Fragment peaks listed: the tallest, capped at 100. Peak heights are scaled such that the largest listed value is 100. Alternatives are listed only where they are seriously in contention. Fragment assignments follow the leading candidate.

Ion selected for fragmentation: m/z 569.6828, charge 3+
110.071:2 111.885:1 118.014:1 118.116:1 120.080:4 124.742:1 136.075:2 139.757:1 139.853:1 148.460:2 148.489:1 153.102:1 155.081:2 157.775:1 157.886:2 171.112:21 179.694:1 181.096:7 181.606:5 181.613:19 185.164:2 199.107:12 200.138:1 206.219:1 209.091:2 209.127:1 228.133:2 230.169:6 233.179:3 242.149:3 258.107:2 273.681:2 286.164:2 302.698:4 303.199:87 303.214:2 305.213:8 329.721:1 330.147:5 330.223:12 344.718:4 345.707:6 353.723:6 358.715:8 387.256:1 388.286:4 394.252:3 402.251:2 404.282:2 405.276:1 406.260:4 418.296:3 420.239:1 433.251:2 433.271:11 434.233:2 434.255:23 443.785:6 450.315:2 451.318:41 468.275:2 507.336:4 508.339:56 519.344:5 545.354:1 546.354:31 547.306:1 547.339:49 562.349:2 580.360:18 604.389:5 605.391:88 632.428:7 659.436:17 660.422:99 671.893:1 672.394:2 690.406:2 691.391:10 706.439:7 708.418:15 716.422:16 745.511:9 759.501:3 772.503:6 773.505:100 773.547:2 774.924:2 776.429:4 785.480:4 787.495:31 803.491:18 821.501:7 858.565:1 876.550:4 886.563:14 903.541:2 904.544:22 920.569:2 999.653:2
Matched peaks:
451.318,y1
508.339,y2
605.391,y3
303.199,y3(2+)
706.439,y4
353.723,y4(2+)
803.491,y5
402.251,y5(2+)
434.255,b1
547.339,b2
660.422,b3
773.505,b4
904.544,b5
344.718,y4-18(2+)
785.480,y5-18
406.260,a1
519.344,a2
632.428,a3
745.511,a4
876.550,a5
155.081,int(PG)
171.112,int(PT-28)
181.096,int(PT-18)
199.107,int(PT)
330.147,int(MPT)
305.213,cleaved tag
Shortlist:
- (+304.21)-EILLMPTPGK(+304.21), probability 99%
Mass error: -1.9 ppm
Intensity explained: 66%
Backbone bonds with an ion: 9 of 9
Source protein: ALK tyrosine kinase receptor (ALK, Q9UM73)
Protein positions: 374-383
Taxon: Homo sapiens
Neutral mass: 1706.027 Da
Probable co-eluting peptide: (+304.21)-QLLQVIQEK(+304.21) [z=3] - b2 546.354, y2 580.360, b3 659.436, y3 708.418, b4 787.495, y4 821.501, b5 886.563, y5 920.569, b6 999.653

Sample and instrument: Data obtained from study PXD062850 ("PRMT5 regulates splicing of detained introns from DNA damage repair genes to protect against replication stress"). In terms of species, the sample is from Homo sapiens. The digestion used trypsin. The measurements used Orbitrap Eclipse as the mass spectrometer and HCD for fragmentation.